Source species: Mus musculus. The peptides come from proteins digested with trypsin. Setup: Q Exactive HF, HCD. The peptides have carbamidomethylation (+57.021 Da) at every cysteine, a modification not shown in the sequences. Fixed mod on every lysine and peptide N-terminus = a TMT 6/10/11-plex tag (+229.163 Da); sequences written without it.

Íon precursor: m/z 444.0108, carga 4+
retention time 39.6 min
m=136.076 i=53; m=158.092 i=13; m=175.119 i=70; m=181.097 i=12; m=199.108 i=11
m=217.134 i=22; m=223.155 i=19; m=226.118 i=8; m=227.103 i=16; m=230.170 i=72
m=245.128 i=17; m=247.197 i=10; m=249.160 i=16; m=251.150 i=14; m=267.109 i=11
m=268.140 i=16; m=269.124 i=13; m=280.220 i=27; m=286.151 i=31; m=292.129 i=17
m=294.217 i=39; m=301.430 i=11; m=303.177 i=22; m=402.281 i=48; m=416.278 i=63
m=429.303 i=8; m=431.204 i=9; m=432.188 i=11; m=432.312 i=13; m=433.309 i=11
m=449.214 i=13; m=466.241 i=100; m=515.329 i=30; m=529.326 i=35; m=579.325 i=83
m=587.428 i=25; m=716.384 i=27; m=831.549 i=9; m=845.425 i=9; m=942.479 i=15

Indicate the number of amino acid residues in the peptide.
The peptide has 10 residues.

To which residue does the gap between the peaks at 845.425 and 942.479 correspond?
The gap is 97.054, which matches proline (P), residue mass 97.053.

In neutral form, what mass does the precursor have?
Multiplying (m/z − 1.00728) by 4 gives a neutral mass of 1772.014 Da.

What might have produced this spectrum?
1) KPFPEHLYQR [secure, 99%]

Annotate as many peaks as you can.
y1 +R 175.119, y2 +Q 303.177, y3 +Y 466.241, y4 +L 579.325, y5 +H 716.384, y6 +E 845.425, y7 +P 942.479, b1 +K 587.428, b1++ 294.217, b3 +PF 831.549, b3++ 416.278, b5++ +PE 529.326, y1-NH3 158.092, y2-NH3 286.151, y3-NH3 449.214, internal-PE-CO 199.108, internal-PF-CO 217.134, internal-HL-CO 223.155, internal-PE 227.103, internal-PF 245.128, internal-HL 251.150, internal-EH 267.109, internal-YQ 292.129, imm. Y 136.076, tag ion 230.170

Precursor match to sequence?
That is an error of +0.1 ppm, since the calculated m/z is 444.0108.

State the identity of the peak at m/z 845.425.
The peak at m/z 845.425 is y6: the last 6 residues (EHLYQR), charge 1+.

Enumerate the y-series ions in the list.
y1, y2, y3, y4, y5, y6 and y7.

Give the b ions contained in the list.
b1, b3 and b5.